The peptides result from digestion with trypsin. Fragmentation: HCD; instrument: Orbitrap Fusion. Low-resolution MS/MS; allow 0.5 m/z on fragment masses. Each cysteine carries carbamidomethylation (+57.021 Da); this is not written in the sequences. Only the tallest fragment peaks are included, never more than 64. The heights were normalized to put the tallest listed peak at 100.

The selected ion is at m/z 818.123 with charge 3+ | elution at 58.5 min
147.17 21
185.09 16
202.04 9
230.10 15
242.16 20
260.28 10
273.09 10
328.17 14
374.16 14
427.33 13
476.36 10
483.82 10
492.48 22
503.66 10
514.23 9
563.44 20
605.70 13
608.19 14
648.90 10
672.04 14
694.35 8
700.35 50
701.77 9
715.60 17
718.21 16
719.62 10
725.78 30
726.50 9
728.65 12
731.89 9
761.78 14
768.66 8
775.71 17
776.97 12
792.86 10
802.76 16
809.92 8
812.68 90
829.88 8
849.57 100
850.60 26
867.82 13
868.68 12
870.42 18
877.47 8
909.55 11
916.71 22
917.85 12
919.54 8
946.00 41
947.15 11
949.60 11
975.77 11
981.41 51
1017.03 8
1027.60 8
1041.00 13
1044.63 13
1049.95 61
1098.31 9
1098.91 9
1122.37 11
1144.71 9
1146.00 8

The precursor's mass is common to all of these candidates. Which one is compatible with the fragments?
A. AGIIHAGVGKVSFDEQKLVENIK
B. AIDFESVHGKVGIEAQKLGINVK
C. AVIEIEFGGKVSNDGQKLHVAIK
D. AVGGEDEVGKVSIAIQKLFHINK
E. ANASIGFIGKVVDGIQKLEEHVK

A fits best. Matched b and y fragment ions: 17 for A, 3 for B, 6 for C, 5 for D and 4 for E.

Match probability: 99%
Peak assignments: {"y1": 147.17, "b3": 242.16, "y2": 260.28, "y3": 374.16, "b5": 492.48, "b6": 563.44, "y19^3": 700.35, "y6": 715.60, "b8": 719.62, "y12^2": 725.78, "y15^2": 867.82, "y17^2": 946.00, "b19^2": 975.77, "y18^2": 981.41, "y19^2": 1049.95, "b22-H2O^2": 1144.71}